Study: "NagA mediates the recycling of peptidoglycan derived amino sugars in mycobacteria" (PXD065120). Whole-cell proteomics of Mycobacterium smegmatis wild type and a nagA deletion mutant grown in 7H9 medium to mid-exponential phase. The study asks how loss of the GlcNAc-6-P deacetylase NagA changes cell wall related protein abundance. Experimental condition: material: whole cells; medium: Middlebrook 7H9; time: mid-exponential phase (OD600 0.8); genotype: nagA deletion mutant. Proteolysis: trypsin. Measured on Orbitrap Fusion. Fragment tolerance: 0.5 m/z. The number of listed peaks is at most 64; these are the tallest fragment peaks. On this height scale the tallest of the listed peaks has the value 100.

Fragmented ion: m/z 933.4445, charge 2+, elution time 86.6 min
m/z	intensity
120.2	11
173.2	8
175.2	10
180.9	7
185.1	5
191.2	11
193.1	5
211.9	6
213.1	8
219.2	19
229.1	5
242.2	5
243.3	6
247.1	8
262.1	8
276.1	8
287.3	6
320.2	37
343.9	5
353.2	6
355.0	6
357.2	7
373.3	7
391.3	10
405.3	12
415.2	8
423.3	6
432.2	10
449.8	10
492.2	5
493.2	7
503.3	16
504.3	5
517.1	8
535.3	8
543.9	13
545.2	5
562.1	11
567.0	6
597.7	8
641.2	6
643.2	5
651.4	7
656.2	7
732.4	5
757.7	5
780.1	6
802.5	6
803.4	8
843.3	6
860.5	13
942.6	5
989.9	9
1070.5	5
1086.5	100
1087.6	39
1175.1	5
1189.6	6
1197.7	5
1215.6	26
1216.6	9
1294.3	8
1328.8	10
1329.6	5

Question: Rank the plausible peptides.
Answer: FAFGDIEPEQTQAAWR - near certain, 99%

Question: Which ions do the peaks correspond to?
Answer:
ion	m/z
y1 +R	175.2
y3 +AW	432.2
y4 +A	503.3
y6 +TQ	732.4
y7 +Q	860.5
y9 +PE	1086.5
y9^2	543.9
y10 +E	1215.6
y11 +I	1328.8
b2 +FA	219.2
b4 +FG	423.3
b6 +DI	651.4
y3-17	415.2
y10-18	1197.7
b4-18	405.3
a2	191.2
y4 13C	504.3
y9 13C	1087.6
y10 13C	1216.6
y11 13C	1329.6